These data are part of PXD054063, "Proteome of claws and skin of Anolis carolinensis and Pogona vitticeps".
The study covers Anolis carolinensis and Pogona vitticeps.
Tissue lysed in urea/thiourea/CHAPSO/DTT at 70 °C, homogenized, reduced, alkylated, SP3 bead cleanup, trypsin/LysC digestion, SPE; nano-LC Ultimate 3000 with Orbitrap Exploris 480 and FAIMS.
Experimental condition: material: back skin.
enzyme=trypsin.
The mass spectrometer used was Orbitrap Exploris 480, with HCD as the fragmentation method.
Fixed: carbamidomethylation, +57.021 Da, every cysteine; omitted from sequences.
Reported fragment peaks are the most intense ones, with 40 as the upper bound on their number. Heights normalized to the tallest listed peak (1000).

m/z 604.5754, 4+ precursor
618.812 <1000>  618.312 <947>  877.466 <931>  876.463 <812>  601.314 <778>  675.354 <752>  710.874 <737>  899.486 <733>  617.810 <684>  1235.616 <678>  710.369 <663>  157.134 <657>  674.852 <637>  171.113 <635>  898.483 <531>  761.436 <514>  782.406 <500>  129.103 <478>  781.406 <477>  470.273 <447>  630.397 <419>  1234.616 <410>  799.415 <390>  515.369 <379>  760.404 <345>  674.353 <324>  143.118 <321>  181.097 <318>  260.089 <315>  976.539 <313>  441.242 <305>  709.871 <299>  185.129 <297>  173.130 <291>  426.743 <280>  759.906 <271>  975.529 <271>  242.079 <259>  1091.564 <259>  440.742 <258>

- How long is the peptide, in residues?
  Residue count: 22.

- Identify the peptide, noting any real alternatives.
  1. KQNVMPTVVALGSDVDMDVLRK | firm, 99%

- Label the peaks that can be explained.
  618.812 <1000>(y11^2+ 2nd isotope)  618.312 <947>(y11^2+ isotope)  877.466 <931>(none)  876.463 <812>(y7)  601.314 <778>(b5)  675.354 <752>(none)  710.874 <737>(none)  899.486 <733>(none)  617.810 <684>(y11^2+)  1235.616 <678>(none)  710.369 <663>(none)  157.134 <657>(none)  674.852 <637>(none)  171.113 <635>(none)  898.483 <531>(b8)  761.436 <514>(y6)  782.406 <500>(none)  129.103 <478>(y1-H2O)  781.406 <477>(b7-H2O)  470.273 <447>(b4)  630.397 <419>(y5)  1234.616 <410>(y11)  799.415 <390>(b7)  515.369 <379>(y4)  760.404 <345>(none)  674.353 <324>(y12^2+)  143.118 <321>(none)  181.097 <318>(none)  260.089 <315>(internal GSD)  976.539 <313>(y8 isotope)  441.242 <305>(none)  709.871 <299>(y13^2+)  185.129 <297>(none)  173.130 <291>(none)  426.743 <280>(none)  759.906 <271>(none)  975.529 <271>(y8)  242.079 <259>(internal GSD-H2O)  1091.564 <259>(none)  440.742 <258>(b8-H2O^2+)

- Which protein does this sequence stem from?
  Collagen alpha-2(VI) chain isoform X1 (COL6A2, A0A6J0VF06, Pogona vitticeps), residues 965 to 986.

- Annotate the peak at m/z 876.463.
  It is y7 at m/z 876.463: the last 7 residues (DMDVLRK), charge 1+.

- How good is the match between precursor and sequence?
  That is an error of +2.6 ppm, since the calculated m/z is 604.5738.